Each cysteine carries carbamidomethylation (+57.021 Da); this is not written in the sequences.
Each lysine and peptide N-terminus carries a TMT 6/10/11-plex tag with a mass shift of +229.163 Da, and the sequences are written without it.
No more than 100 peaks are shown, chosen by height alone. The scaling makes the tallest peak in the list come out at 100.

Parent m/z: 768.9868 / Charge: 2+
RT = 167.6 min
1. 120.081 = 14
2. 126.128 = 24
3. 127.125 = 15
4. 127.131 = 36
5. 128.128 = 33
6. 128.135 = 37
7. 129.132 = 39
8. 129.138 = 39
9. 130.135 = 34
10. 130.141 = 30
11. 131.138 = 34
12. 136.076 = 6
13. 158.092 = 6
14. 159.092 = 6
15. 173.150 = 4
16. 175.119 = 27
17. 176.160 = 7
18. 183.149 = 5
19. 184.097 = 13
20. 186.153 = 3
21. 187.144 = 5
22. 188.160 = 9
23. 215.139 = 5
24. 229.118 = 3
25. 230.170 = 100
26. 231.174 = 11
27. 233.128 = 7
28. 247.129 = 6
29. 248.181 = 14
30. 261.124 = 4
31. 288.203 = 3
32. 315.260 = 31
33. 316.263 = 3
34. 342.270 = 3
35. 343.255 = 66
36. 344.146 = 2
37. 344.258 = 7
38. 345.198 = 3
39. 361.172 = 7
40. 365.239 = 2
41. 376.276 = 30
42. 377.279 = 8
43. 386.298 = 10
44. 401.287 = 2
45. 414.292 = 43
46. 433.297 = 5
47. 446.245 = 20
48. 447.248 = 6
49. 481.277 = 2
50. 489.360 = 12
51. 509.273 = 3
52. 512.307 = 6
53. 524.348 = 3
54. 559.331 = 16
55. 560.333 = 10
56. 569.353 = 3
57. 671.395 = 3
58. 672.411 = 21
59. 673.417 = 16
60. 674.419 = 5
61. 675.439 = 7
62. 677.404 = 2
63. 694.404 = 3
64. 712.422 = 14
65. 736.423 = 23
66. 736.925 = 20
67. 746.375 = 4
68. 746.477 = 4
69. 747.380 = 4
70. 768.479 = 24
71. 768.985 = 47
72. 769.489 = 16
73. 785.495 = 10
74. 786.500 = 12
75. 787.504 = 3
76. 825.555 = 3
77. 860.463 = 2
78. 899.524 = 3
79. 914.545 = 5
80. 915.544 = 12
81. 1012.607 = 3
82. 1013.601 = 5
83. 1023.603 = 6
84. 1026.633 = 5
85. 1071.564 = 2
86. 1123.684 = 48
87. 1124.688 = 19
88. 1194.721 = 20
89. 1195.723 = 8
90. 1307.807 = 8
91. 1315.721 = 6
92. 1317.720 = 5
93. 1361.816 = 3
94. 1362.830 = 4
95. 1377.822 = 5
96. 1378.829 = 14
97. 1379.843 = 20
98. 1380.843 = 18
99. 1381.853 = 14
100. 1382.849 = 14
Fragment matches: y1 = 175.119, y2 = 288.203, y3 = 401.287, y7 = 825.555, y10 = 1026.633, y11 = 1123.684, y12 = 1194.721, b1 = 343.255, b2 = 414.292, b6 = 712.422, b9 = 1023.603, y1-17 = 158.092, b6-18 = 694.404, a1 = 315.260, a2 = 386.298, prec(2+) = 768.985, internal-PGSGPI = 509.273, cleaved tag = 230.170, reporter = 126.128, reporter = 127.125, reporter = 127.131, reporter = 128.128, reporter = 128.135, reporter = 129.132, reporter = 129.138, reporter = 130.135, reporter = 130.141, reporter = 131.138, cleaved tag 13C = 231.174, a1 13C = 316.263, b1 13C = 344.258, prec(2+) 13C = 769.489, y11 13C = 1124.688, y12 13C = 1195.723
Possible identities:
  LAPGSGPITLLLR (0.99)
Mods: only the fixed ones; Formula: C68[13C]4H126N17[15N]O18; Theoretical neutral mass: 1535.9602 Da; Precursor error: -0.8 ppm; Intensity explained: 60%; Cleavages seen: 8 of 12; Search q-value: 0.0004; From protein: Protein-glucosylgalactosylhydroxylysine glucosidase (PGGHG, Q32M88); Protein positions: 123-135; Species: Homo sapiens; Observed mass: 1535.959 Da

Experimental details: Sample source (organism): Homo sapiens. Sample details: material: lung tissue; clinical group: never-smoker lung adenocarcinoma without EGFR or ALK alteration; extract: tryptic peptides, high-pH reversed-phase fraction, global proteome; fraction: 3. For digestion, trypsin was used. MS2 spectra: HCD, acquired on Q Exactive.